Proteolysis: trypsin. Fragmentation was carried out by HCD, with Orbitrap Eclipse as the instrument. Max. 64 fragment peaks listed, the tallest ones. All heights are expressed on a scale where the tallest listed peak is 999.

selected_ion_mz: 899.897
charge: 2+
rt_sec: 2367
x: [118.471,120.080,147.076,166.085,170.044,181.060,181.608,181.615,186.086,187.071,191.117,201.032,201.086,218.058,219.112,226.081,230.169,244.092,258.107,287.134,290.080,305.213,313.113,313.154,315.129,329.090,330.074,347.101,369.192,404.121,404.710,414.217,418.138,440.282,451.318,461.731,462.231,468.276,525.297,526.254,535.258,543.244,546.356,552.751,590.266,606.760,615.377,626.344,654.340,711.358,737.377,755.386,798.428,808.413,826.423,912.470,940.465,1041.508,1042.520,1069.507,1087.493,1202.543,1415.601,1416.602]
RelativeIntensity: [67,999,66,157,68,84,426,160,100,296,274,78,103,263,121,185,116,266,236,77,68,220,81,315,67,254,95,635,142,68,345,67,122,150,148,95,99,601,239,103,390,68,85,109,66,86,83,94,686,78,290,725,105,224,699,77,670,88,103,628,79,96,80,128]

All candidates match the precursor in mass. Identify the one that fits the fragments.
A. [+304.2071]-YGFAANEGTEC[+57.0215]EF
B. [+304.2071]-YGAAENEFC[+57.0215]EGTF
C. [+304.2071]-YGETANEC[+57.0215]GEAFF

Choose C, [+304.2071]-YGETANEC[+57.0215]GEAFF. How many b and y ions does each candidate match? 3 for A, 3 for B and 10 for C.

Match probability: 99%
Explained peaks: 120.080 = immonium F; 755.386 = b4; 826.423 = b5; 654.340 = b3; 940.465 = b6; 347.101 = internal-EC[+57.0215]G; 1069.507 = b7; 468.276 = b1; 313.154 = y2; 187.071 = internal-GE; 737.377 = b4-H2O; 191.117 = internal-AF-CO; 244.092 = internal-NE; 218.058 = internal-C[+57.0215]G; 329.090 = internal-EC[+57.0215]G-H2O; 525.297 = b2; 258.107 = internal-GEA; 808.413 = b5-H2O; 305.213 = whole tag; 226.081 = internal-NE-H2O; 166.085 = y1; 440.282 = a1; 1416.602 = b10 iso1; 418.138 = internal-C[+57.0215]GEA; 219.112 = internal-AF; 798.428 = a5; 1042.520 = a7 iso1; 201.086 = internal-EA; 186.086 = internal-AN; 626.344 = a3; 1041.508 = a7; 1415.601 = b10; 912.470 = a6; 287.134 = internal-TAN; 404.121 = internal-NEC[+57.0215]; 290.080 = internal-EC[+57.0215]; 315.129 = internal-ANE